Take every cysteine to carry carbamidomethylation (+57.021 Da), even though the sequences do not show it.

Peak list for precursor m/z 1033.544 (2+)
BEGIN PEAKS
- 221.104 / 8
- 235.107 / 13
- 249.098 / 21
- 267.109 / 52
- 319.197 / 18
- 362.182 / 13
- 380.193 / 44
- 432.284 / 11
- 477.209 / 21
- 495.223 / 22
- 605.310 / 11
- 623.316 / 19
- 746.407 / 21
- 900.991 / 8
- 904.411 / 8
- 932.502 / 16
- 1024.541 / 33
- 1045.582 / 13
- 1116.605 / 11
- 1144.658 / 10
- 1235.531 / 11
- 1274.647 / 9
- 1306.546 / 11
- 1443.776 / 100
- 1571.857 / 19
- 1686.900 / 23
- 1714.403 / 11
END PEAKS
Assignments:
y3 319.197
y4 432.284
y7 746.407
y9 932.502
y10 1045.582
y11 1144.658
y14 1443.776
y15 1571.857
y16 1686.900
b2 267.109
b3 380.193
b4 495.223
b5 623.316
b2-H2O 249.098
b3-H2O 362.182
b4-H2O 477.209
b5-H2O 605.310
b8-H2O 904.411
p-H2O++ 1024.541
Matches:
1. EHIDKPSDVLSVGQEITAK 0.99
Molecular formula: C89H148N24O32 | Calculated mass: 2065.0691 Da | Intensity explained: 85% | Backbone bonds with an ion: 10 of 18 | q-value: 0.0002 | Protein match: 4-hydroxy-3-methylbut-2-enyl diphosphate reductase (ispH, B0MJ43) | Order not fixed by the main ion series: E1-H2, P6-D8, S11-V12, G13-E15, T17-K19

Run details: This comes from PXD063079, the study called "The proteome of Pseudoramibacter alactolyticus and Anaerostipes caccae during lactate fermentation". Species listed for the study: Anaerostipes caccae and Pseudoramibacter alactolyticus. Sample conditions: material: cells; time: mid-exponential phase. The sample was digested using trypsin. Measured on Q Exactive (HCD).